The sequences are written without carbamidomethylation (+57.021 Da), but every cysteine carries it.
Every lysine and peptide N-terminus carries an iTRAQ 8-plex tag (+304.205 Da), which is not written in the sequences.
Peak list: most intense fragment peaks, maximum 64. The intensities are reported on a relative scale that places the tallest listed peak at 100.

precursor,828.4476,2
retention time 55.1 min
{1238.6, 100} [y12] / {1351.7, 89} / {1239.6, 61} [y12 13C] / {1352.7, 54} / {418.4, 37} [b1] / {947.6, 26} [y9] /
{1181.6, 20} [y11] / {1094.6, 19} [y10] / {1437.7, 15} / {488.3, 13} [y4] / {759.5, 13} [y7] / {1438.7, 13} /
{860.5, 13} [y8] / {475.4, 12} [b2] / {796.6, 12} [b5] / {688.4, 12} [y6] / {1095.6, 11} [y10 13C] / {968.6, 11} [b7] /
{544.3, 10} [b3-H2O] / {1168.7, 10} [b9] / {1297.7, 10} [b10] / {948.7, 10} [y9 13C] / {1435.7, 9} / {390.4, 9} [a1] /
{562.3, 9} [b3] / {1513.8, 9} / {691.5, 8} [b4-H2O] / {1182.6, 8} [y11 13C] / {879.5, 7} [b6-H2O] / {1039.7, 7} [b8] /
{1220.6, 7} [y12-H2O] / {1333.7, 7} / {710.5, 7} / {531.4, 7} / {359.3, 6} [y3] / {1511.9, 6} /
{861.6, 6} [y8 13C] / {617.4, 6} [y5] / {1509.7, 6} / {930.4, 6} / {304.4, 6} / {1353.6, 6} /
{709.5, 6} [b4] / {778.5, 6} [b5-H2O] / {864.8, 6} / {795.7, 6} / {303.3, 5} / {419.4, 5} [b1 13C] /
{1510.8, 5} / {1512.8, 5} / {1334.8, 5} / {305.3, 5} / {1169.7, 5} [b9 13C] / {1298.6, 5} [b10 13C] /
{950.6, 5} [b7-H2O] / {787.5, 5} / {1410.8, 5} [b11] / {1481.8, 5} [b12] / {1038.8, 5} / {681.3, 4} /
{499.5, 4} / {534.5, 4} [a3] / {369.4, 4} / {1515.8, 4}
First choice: LGSFSTAAEELAR 0.99
Formula: C65[13C]7H118N19[15N]O24
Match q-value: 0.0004
From protein: Disabled homolog 2-interacting protein (Dab2ip, Q6P730)
Precursor neutral mass: 1654.881 Da

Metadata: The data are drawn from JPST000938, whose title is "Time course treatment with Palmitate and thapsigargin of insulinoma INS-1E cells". Species sampled: Rattus rattus. Recorded for this sample: material: INS-1E insulinoma cells; strain: INS-1E. The protease here was trypsin. The peptide ions were fragmented by CID; the mass spectrometer was LTQ Orbitrap Velos. Fragment m/z values are accurate only to about 0.5.